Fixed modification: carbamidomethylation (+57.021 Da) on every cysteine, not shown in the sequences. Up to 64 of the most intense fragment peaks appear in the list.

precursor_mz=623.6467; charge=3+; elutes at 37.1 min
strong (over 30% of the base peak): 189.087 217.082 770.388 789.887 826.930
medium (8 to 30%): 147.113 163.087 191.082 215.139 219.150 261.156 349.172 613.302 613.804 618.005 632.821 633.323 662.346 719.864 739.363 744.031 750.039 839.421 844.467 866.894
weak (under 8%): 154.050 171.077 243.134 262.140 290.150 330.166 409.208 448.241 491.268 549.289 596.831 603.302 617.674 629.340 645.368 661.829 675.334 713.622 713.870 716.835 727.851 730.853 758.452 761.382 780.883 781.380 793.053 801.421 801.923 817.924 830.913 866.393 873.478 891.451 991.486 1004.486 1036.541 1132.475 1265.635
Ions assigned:
147.113	y1 +K
262.140	y2 +D
349.172	y3 +S
448.241	y4 +V
549.289	y5 +T
596.831	y11(2+)
662.346	y12(2+) +M
719.864	y13(2+) +D
770.388	y14(2+) +T
826.930	y15(2+) +I
891.451	y16(2+) +E
217.082	b2 +SE
330.166	b3 +I
761.382	y14-18(2+)
817.924	y15-18(2+)
189.087	a2
215.139	int. IT
243.134	int. EI
Best match: SEITDMVRSSTITVSDK
Reliability: 99%
PTMs: none
Formula: C76H133N21O31S
Monoisotopic mass: 1867.9197 Da
Error: -0.8 ppm
Explained intensity: 48%
Bond coverage: 11 of 16
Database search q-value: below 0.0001
Protein match: Type II inositol 1,4,5-trisphosphate 5-phosphatase (INPP5B, P32019)
Protein positions: 296-312
Organism: Homo sapiens
Measured neutral mass: 1867.918 Da
Residues the ladder does not order: V7-I12

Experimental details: Species in the dataset: Homo sapiens and Mus musculus. The proteins underwent trypsin digestion. Instrument: Orbitrap Fusion Lumos, HCD.